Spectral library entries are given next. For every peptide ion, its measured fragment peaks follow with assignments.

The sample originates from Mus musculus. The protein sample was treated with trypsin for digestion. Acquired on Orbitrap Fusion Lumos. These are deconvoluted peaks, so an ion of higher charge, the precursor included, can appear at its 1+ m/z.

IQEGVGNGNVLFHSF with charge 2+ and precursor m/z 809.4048
• 136.075   9
• 159.092   23
• 177.102   9
• 178.288   12
• 187.072   5 <internal EG>
• 202.083   5
• 205.098   7
• 217.098   6
• 225.100   6 <internal HS>
• 225.124   15 <b2-NH3>
• 240.135   7
• 242.150   38 <b2>
• 258.107   10 <internal QE>
• 262.119   6
• 274.118   6
• 285.136   16 <internal FH>
• 291.146   8
• 315.128   15 <internal QEG>
• 331.142   7
• 346.185   12
• 348.168   9
• 369.176   7
• 371.193   9 <b3>
• 372.168   16 <y3-H2O>
• 390.178   33 <y3>
• 396.189   5
• 397.173   7
• 414.198   9 <internal QEGV>
• 445.182   5
• 475.194   5
• 493.252   5
• 516.222   5
• 519.239   9 <y4-H2O>
• 537.249   22 <y4>
• 541.216   5
• 607.292   11
• 650.334   27 <y5>
• 664.315   30
• 681.326   6 <b7-NH3>
• 709.329   8
• 721.338   100
• 822.395   6
• 839.409   12
• 841.403   7
• 868.407   12
• 869.396   9
• 920.462   13 <y8>
• 925.429   26
• 982.443   15
• 983.431   7
• 995.506   6
• 1034.513   7 <y9>
• 1039.470   32
• 1074.510   6 <y10-NH3>
• 1091.525   57 <y10>
• 1125.540   6
• 1126.499   27
• 1154.486   7
• 1190.596   6 <y11>
• 1230.591   7 <y12-NH3>
• 1247.614   34 <y12>
• 1358.639   8 <y13-H2O>
• 1359.625   7 <y13-NH3>
• 1376.655   41 <y13>
Reliability: 0.99

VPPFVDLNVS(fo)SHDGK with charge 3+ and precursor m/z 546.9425
• 136.076   22
• 143.118   20
• 147.113   13 <y1>
• 159.077   9
• 159.092   22
• 160.042   10
• 169.134   19 <a2>
• 175.119   8
• 178.053   22
• 178.286   12
• 187.071   20
• 197.129   16 <b2>
• 204.134   10 <y2>
• 217.134   24
• 219.079   10
• 242.187   11
• 245.129   19
• 258.108   10
• 262.139   7
• 270.183   7
• 290.186   11
• 316.116   8
• 319.162   7 <y3>
• 333.193   32
• 335.176   11
• 431.160   7
• 444.222   8
• 449.172   11
• 456.224   7 <y4>
• 459.225   12 <internal PFVD>
• 462.236   8
• 502.198   7
• 530.229   8
• 543.254   8 <y5>
• 556.279   26 <internal PPFVD>
• 591.279   8 <y11-NH3^2>
• 601.265   9
• 612.275   8
• 619.277   24
• 640.267   10 <y6-H2O>
• 644.391   14
• 648.300   100
• 658.283   30 <y6>
• 669.348   8
• 692.378   8
• 757.350   18 <y7>
• 761.385   36 <y14-H2O^2>
• 773.435   34
• 783.406   20
• 805.340   17
• 821.447   14
• 822.456   20
• 832.420   10
• 871.399   19 <y8>
• 920.495   8
• 921.507   26
• 935.536   13
• 947.447   17
• 984.474   9 <y9>
• 1099.500   25 <y10>
• 1198.573   19 <y11>
• 1442.691   20 <y13>
• 1539.735   7
• 1539.750   9 <y14>
Reliability: 0.85